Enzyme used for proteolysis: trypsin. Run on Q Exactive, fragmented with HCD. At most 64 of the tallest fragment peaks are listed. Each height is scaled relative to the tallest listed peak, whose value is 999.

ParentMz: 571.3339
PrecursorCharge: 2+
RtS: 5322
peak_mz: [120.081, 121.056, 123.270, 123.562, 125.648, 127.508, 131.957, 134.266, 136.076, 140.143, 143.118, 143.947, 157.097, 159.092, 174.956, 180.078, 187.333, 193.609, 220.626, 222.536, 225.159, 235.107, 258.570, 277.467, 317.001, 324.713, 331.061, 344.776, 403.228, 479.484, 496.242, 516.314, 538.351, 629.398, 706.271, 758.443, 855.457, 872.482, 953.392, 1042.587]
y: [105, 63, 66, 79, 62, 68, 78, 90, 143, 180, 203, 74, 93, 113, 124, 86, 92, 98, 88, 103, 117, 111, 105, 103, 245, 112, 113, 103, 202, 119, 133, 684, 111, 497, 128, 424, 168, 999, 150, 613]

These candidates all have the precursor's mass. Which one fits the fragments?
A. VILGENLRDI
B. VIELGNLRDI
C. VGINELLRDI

Answer: C (VGINELLRDI). How many b and y ions does each candidate match? 3 for A, 3 for B and 7 for C.

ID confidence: confident
Explained peaks:
| m/z | ion |
|---|---|
| 403.228 | y3 |
| 516.314 | y4 |
| 629.398 | y5 |
| 758.443 | y6 |
| 872.482 | y7 |
| 1042.587 | y9 |
| 157.097 | b2 |
| 855.457 | y7-NH3 |
| 496.242 | b5-NH3 |